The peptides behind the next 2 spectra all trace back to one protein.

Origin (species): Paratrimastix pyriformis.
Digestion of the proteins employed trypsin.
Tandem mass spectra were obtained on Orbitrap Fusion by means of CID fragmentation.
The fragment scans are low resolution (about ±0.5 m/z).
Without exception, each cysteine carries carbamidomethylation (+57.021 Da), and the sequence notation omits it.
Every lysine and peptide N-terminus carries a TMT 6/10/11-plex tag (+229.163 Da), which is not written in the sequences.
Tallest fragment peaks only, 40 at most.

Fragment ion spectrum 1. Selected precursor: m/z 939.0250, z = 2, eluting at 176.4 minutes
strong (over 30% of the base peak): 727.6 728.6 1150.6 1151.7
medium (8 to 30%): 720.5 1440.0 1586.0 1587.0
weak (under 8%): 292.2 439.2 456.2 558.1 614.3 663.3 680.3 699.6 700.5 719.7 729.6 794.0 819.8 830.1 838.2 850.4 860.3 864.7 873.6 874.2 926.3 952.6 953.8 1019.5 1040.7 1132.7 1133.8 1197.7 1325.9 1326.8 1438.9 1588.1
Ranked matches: {"LLTGIPQSGTQLFCL": "99%"}
Identified fragments:
y2	292.2
y3	439.2
y5	680.3
y10	1150.6
b4	614.3
b5	727.6
b7	952.6
b10	1197.7
b11	1325.9
b12	1438.9
b13	1586.0
y10-H2O	1132.7
a5	699.6
b5 M+1	728.6
b11 M+1	1326.8

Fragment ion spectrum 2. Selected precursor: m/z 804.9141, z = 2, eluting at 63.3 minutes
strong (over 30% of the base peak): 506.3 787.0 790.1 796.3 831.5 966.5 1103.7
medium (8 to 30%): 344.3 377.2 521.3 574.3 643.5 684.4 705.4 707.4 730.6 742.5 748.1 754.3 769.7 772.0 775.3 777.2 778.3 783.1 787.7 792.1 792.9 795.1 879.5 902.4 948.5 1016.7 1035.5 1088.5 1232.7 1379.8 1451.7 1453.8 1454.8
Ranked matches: {"FESNATSPSANVR": "99%"}
Identified fragments:
y6	643.5
y7	730.6
y8	831.5
y9	902.4
y10	1016.7
y11	1103.7
y12	1232.7
b1	377.2
b2	506.3
b4	707.4
b5	778.3
b6	879.5
b7	966.5
b7-H2O	948.5
p-H2O++	796.3

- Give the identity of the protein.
  Cullin-associated NEDD8-dissociated protein 1 (PAPYR_1660, A0ABQ8UUC3).

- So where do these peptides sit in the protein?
  LLTGIPQSGTQLFCL (138-152), FESNATSPSANVR (1041-1053).

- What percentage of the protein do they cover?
  Together they cover 28 out of 1309 residues (2%).